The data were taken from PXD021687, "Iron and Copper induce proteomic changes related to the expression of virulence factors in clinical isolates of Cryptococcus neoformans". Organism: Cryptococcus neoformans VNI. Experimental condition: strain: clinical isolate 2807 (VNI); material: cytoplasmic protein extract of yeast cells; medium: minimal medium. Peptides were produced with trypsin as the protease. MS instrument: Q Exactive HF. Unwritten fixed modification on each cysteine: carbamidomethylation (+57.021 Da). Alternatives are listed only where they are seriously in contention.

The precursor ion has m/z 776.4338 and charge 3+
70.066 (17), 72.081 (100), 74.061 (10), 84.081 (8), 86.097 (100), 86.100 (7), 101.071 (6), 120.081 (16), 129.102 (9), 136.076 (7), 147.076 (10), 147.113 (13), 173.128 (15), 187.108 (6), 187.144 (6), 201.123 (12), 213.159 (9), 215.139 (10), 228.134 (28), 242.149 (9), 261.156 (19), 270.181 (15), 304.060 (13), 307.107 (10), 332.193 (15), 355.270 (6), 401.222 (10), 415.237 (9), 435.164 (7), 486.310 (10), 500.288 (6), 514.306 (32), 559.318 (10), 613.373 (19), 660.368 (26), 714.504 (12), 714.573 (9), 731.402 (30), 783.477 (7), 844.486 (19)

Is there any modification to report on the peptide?
No modification to report.

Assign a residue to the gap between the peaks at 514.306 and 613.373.
That is a gap of 99.067, so it matches valine (V) (residue mass 99.068).

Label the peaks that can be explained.
147.11 is y1 +K, 74.06 is y1^2+, 261.16 is y2 +N, 332.19 is y3 +A, 559.32 is y5 +NL, 660.37 is y6 +T, 731.40 is y7 +A, 844.49 is y8 +L, 270.18 is b3 +VGL, 401.22 is b4 +M, 514.31 is b5 +L, 613.37 is b6 +V, 783.48 is b8 +GL, 129.10 is a2, 486.31 is a5, 173.13 is int. TV-CO, 201.12 is int. TV, 213.16 is int. LV, 228.13 is int. NL, 415.24 is int. GLML, 72.08 is immonium V, 84.08 is immonium K-NH3, 86.10 is immonium L/I

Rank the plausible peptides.
  VGLMLVGLGGNNGTTVLATNLANK (confidence 0.99)

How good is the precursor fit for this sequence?
The theoretical value, m/z 776.4299, yields a relative error of +5.0 ppm.

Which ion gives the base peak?
The peak at m/z 72.081 is immonium V: the immonium ion of valine.

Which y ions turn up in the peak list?
y1, y2, y3, y5, y6, y7 and y8.

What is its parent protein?
Inositol-3-phosphate synthase (INO1, J9VYL3), residues 91 to 114.